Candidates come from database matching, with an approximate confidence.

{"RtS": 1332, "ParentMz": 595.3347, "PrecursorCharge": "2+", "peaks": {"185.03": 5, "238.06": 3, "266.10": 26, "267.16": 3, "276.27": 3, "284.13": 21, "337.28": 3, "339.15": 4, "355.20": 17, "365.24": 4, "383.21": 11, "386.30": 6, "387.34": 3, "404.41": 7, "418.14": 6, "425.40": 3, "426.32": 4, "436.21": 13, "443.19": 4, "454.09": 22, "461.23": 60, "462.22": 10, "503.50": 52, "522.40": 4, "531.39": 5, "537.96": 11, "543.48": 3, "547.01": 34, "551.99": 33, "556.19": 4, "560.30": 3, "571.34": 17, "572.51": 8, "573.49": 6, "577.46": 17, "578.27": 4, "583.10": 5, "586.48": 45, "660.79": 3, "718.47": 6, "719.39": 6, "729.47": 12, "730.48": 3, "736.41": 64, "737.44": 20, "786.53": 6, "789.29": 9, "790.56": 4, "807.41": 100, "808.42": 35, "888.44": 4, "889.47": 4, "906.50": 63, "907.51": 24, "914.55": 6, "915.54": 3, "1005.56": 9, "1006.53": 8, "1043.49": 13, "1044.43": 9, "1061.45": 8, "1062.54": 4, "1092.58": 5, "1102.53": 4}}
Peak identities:
m/z 276.27: y2 +EK
m/z 461.23: y4 +GQ
m/z 736.41: y6 +FK
m/z 807.41: y7 +A
m/z 906.50: y8 +V
m/z 1005.56: y9 +V
m/z 503.50: y9 2+
m/z 1092.58: y10 +S
m/z 547.01: y10 2+
m/z 185.03: b2 +PS
m/z 284.13: b3 +V
m/z 383.21: b4 +V
m/z 729.47: b7 +AFK
m/z 786.53: b8 +G
m/z 914.55: b9 +Q
m/z 1043.49: b10 +E
m/z 443.19: y4-H2O
m/z 571.34: y5-H2O
m/z 718.47: y6-H2O
m/z 888.44: y8-H2O
m/z 537.96: y10-H2O 2+
m/z 266.10: b3-H2O
m/z 365.24: b4-H2O
m/z 436.21: b5-H2O
m/z 355.20: a4
m/z 426.32: a5
m/z 454.09: y8 2+ or b5
m/z 586.48: parent-H2O 2+
m/z 462.22: y4 M+1
m/z 572.51: y5-H2O M+1
m/z 730.48: b7 M+1
m/z 737.44: y6 M+1
m/z 808.42: y7 M+1
m/z 907.51: y8 M+1
m/z 915.54: b9 M+1
m/z 1044.43: b10 M+1
Rank 1: PSVVAFKGQEK, probability 99%
Mods: none
Error: +3.8 ppm
Cleavages seen: 9 of 10
Organism: Trypanosoma brucei
Measured neutral mass: 1188.655 Da
Termini: one end was not made by the enzyme

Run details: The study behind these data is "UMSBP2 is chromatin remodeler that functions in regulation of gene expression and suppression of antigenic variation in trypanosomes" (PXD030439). The sample was obtained from Trypanosoma brucei. Sample details: material: cell lysate; treatment: affinity pull-down with TbUMSBP2 bait; extract: high-salt eluate, SDS-PAGE gel band, tryptic digest. The proteins were cleaved with trypsin. Spectra were acquired by CID fragmentation; the instrument was LTQ Orbitrap. Fragment m/z values are accurate only to about 0.5.